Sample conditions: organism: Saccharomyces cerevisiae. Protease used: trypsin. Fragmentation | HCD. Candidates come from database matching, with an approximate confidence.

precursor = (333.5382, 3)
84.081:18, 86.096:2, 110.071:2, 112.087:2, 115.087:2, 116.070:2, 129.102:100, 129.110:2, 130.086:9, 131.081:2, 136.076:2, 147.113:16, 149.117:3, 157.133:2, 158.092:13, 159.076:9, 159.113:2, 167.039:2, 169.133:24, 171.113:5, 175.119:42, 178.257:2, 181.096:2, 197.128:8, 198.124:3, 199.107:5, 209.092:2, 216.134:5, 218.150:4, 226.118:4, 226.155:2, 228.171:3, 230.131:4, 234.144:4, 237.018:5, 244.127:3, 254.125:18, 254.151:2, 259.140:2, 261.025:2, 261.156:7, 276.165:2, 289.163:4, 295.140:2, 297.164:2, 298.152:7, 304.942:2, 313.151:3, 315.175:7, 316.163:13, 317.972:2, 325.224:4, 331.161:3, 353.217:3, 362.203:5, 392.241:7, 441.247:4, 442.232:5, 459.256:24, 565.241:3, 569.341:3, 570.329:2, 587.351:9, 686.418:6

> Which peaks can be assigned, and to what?
immonium K-NH3 84.081
y1-H2O 129.102
y1-NH3 130.086
y2++ 131.081
y1 147.113
b2-H2O 198.124
b2-NH3 199.107
b2 216.134
y4++ 230.131
y2-NH3 244.127
y2 261.156
int. PTN-H2O 295.140
int. PTN 313.151
int. KPV 325.224
y3 362.203
y7++ 392.241
y4-H2O 441.247
y4-NH3 442.232
y4 459.256
y5-H2O 569.341
y5-NH3 570.329
y5 587.351
y6 686.418

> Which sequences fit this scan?
SKPVKPTNK
How sure: almost certain, 99%

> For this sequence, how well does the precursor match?
The calculated m/z is 333.5380, so the error is +0.7 ppm.

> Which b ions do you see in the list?
b2.

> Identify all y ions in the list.
y1, y2, y3, y4, y5, y6 and y7.

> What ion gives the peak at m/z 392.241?
The peak at m/z 392.241 is y7++: the last 7 residues (PVKPTNK), charge 2+.